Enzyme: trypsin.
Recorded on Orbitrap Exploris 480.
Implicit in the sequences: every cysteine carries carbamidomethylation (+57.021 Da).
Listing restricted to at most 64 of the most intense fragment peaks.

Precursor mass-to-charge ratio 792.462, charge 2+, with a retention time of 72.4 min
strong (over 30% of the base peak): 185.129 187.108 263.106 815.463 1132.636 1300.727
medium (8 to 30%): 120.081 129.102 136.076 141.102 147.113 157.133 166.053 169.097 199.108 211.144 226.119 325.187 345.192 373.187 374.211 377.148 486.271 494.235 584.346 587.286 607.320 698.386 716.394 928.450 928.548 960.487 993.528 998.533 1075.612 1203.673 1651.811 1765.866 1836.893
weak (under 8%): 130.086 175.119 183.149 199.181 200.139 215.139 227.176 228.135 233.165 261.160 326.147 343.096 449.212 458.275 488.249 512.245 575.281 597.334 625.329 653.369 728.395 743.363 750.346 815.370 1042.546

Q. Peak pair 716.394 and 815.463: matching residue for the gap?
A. For a gap of 99.069, the match is valine (V), with residue mass 99.068.

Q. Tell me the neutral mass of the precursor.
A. From (m/z − 1.00728) × 2 we get 1582.909 Da.

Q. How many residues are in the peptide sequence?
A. A total of 15 residues.

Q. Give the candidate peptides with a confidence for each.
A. ALVPAGFIVNNDLLK
Probability: 0.99

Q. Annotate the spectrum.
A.
1300.727,y12
1132.636,y10
185.129,b2
815.463,y7
1203.673,y11
928.548,y8
120.081,imm F
716.394,y6
157.133,a2
325.187,int VPAG
698.386,y6-H2O
373.187,int PAGF
226.119,int PAG
1075.612,y9
129.102,y1-H2O
147.113,y1
486.271,int PAGFI
584.346,y5-H2O
130.086,y1-NH3

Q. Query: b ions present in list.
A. b2.

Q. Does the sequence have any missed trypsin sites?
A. Missed cleavages: none.

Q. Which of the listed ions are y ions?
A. y1, y6, y7, y8, y9, y10, y11 and y12.

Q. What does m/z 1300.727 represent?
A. Ion: y12. m/z: 1300.727. Corresponds to the last 12 residues (PAGFIVNNDLLK), charge 1+.